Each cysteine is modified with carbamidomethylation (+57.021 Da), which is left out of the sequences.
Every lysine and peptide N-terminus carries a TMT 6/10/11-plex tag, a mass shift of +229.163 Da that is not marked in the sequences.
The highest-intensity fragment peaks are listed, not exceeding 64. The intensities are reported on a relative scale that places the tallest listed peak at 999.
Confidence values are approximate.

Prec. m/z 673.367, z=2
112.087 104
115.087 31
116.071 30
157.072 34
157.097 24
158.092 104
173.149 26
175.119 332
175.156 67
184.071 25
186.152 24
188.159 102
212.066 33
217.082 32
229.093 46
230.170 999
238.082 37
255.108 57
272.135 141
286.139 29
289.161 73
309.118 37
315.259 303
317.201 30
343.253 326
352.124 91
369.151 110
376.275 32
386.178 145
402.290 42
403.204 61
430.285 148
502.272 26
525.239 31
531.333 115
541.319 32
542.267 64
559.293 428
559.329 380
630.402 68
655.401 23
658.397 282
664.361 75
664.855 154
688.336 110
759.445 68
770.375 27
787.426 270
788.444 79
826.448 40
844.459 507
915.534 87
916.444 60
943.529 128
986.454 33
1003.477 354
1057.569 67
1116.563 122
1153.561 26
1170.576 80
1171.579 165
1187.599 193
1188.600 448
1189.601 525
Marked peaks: 175.119 (y1), 289.161 (y2), 403.204 (y3), 502.272 (y4), 559.293 (y5), 688.336 (y6), 916.444 (y8), 1003.477 (y9), 343.253 (b1), 430.285 (b2), 559.329 (b3), 658.397 (b4), 844.459 (b6), 943.529 (b7), 1057.569 (b8), 158.092 (y1-NH3), 272.135 (y2-NH3), 386.178 (y3-NH3), 542.267 (y5-NH3), 770.375 (y7-NH3), 986.454 (y9-NH3), 541.319 (b3-H2O), 826.448 (b6-H2O), 315.259 (a1), 402.290 (a2), 531.333 (a3), 630.402 (a4), 915.534 (a7), 664.361 (precursor-H2O++), 664.855 (precursor-NH3++), 157.097 (GV internal), 217.082 (SE internal), 229.093 (NN internal), 286.139 (VEG internal), 112.087 (R-NH3 immonium), 230.170 (tag ion)
Likeliest peptide: LSEVEGVNNR 99%
Modifications: only the fixed ones
Formula: C53[13C]4H97N16[15N]O20
Share of listed intensity explained: 68%
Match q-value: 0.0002
Precursor neutral mass: 1344.719 Da
Order not fixed by the main ion series: none

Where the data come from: Proteolysis was carried out with trypsin.